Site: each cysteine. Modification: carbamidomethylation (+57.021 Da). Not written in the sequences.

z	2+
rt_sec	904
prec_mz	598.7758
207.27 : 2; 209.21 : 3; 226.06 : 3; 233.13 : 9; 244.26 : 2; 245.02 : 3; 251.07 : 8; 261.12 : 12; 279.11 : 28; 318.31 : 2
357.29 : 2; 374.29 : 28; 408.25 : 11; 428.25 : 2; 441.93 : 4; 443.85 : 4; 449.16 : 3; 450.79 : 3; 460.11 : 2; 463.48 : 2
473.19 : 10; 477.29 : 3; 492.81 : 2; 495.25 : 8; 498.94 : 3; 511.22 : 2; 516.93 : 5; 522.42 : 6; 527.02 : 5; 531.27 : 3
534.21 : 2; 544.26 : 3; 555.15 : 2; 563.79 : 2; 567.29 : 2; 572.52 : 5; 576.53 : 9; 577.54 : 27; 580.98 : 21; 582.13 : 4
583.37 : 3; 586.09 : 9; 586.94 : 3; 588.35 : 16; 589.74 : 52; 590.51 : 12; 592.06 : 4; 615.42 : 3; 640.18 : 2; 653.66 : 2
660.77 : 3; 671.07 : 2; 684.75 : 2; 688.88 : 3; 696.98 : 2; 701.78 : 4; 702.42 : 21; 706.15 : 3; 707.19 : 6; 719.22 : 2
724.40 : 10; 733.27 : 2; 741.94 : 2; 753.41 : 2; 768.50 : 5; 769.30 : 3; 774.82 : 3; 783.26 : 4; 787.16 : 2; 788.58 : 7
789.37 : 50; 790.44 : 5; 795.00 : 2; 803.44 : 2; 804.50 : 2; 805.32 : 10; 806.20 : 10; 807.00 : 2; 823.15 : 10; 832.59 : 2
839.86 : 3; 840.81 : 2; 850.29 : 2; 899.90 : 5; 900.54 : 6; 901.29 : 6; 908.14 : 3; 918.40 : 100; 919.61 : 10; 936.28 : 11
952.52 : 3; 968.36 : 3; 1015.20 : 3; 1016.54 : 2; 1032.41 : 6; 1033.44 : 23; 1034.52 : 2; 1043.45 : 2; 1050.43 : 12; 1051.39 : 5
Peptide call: YDESNDVLNK
Confidence: 99%
Other contenders: none close
Molecular formula: C50H77N13O21
Calculated monoisotopic mass: 1195.5357 Da
Mass error: +1.1 ppm
Explained intensity: 58%
Bonds covered: 9 of 9
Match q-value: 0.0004
Precursor neutral mass: 1195.537 Da
Peak annotations:
m/z 261.12: y2
m/z 374.29: y3
m/z 473.19: y4
m/z 588.35: y5
m/z 702.42: y6
m/z 789.37: y7
m/z 918.40: y8
m/z 1033.44: y9
m/z 279.11: b2
m/z 408.25: b3
m/z 495.25: b4
m/z 823.15: b7
m/z 936.28: b8
m/z 1050.43: b9
m/z 357.29: y3-NH3
m/z 706.15: b6-H2O
m/z 707.19: b6-NH3
m/z 805.32: b7-H2O
m/z 1032.41: b9-H2O
m/z 251.07: a2
m/z 589.74: p-H2O(2+)
m/z 790.44: y7+i
m/z 1034.52: y9+i
m/z 1051.39: b9+i

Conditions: The study's record names Acetobacterium wieringae and Anaerotignum neopropionicum DSM 3847. Experimental condition: strain: Acetobacterium wieringae strain JM + Anaerotignum neopropionicum DSM 3847; material: cell pellet; treatment: carbon monoxide with 20 mM acetate; medium: basal medium with 1 mM formate, 0.1 g/L yeast extract, 20 mM acetate, CO/N2/CO2 (50:30:20) headspace; time: day 4; extract: SDS lysate, in-gel trypsin digest; fraction: gel slice 2. Digest: trypsin. Measured on LTQ Orbitrap (CID). Low-resolution MS/MS; allow 0.5 m/z on fragment masses.